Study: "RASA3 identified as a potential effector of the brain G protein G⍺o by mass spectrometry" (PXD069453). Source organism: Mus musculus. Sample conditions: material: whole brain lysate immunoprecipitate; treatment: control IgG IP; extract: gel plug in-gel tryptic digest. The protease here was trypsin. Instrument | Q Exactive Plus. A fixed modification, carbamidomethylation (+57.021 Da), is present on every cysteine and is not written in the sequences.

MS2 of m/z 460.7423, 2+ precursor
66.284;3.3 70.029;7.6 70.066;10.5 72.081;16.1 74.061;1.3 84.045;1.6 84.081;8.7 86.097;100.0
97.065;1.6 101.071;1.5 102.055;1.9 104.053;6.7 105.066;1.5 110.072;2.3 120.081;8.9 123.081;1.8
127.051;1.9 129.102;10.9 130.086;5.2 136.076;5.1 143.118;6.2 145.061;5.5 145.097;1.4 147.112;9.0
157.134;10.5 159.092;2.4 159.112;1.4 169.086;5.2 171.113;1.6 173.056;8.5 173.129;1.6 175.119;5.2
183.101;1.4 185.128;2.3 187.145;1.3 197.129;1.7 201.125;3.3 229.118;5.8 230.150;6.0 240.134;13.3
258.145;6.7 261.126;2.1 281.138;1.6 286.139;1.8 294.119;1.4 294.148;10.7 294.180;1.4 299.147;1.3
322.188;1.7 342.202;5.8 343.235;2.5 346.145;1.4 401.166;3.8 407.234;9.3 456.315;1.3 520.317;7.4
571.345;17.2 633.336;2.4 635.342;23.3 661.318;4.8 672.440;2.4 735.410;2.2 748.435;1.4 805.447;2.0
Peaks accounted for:
147.112  y1
294.148  y2
407.234  y3
520.317  y4
635.342  y5
805.447  y7
173.056  b2
286.139  b3
401.166  b4
129.102  y1-H2O
130.086  y1-NH3
230.150  y2-CH4SO
343.235  y3-CH4SO
456.315  y4-CH4SO
571.345  y5-CH4SO
145.061  a2
258.145  a3
143.118  int GI-CO
171.113  int GI
201.125  int ID-CO
229.118  int ID
261.126  int LM(ox)
342.202  int IDL
84.081  imm(K-NH3)
86.097  imm(L/I)
104.053  imm(M)
Proposed peptide: N(deam)GIDLLM(ox)K (near certain)
Mods: deamidation on N1 and oxidation on M7 | Formula: C39H69N9O14S | Error: +1.7 ppm | Explained intensity: 66% | Bonds covered: 7 of 7 | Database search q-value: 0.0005 | Taxon: Mus musculus | Observed mass: 919.470 Da | Order not shown by the fragments: none